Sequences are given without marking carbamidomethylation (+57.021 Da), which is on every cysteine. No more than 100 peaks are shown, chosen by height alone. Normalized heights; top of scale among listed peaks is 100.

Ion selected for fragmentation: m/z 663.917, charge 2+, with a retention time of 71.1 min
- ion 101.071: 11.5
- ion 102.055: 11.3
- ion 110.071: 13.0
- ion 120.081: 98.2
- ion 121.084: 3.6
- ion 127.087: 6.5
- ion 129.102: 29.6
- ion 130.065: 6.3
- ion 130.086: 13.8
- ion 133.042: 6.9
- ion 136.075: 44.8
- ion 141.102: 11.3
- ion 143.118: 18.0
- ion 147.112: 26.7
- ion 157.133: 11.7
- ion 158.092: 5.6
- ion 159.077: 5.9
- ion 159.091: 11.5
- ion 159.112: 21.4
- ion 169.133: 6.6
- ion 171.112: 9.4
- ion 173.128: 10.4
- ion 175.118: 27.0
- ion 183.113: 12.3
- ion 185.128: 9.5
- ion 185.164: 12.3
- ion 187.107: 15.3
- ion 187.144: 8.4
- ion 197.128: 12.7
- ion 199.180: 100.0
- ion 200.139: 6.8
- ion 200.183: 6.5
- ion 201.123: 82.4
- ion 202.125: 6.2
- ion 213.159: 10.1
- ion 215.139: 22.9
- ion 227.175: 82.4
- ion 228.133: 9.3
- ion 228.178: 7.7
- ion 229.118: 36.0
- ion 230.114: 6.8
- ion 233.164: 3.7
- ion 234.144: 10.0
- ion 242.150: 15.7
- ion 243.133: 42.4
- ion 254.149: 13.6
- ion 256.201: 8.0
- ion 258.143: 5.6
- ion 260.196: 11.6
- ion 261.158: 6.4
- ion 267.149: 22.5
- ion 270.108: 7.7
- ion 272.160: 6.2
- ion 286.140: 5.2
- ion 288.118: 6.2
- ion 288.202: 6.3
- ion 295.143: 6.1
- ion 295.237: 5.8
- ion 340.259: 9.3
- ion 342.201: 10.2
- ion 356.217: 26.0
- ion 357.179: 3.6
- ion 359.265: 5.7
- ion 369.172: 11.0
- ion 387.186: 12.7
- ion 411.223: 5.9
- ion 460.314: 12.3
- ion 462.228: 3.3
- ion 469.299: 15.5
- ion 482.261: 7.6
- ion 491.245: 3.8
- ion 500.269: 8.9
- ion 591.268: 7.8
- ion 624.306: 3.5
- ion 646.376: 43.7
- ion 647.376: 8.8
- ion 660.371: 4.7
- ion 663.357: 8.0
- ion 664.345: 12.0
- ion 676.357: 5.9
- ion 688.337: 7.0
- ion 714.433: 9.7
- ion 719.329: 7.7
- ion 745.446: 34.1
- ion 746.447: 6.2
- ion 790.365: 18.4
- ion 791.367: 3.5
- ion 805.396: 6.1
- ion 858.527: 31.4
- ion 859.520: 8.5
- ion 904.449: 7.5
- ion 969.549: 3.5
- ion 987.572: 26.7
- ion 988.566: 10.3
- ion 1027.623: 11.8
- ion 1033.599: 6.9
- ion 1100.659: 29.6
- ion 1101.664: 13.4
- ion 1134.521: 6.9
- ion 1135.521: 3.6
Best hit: LLLELVGETVIK (high, 99%)
Modifications: none
Molecular formula: C62H111N13O18
Monoisotopic mass: 1325.8170 Da
Intensity explained: 39%
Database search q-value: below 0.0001
Residues whose order the peaks leave open: G7-E8
Explained peaks:
ion	m/z
y1+	147.112
y2+	260.196
y3+	359.265
y4+	460.314
y6+	646.376
y7+	745.446
y8+	858.527
y9+	987.572
y10+	1100.659
b2+	227.175
b3+	340.259
b4+	469.299
y1-H2O+	129.102
y1-NH3+	130.086
y9-H2O+	969.549
a2+	199.180
internal-GET-H2O	270.108
internal-VGE	286.140
internal-GET	288.118
internal-ELV	342.201
internal-LLE	356.217
internal-VGET	387.186
immonium E	102.055
a2+ iso1	200.183
b2+ iso1	228.178
y6+ iso1	647.376
y7+ iso1	746.447
y10+ iso1	1101.664

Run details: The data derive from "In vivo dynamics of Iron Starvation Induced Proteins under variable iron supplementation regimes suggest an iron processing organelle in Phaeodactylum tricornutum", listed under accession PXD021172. Derived from Phaeodactylum tricornutum. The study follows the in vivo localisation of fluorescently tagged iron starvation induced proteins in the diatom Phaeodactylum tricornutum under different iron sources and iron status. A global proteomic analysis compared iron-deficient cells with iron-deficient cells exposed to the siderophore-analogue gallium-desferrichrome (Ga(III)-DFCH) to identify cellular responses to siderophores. Sample conditions: material: cells. enzyme=trypsin. Spectrometer: Q Exactive Plus.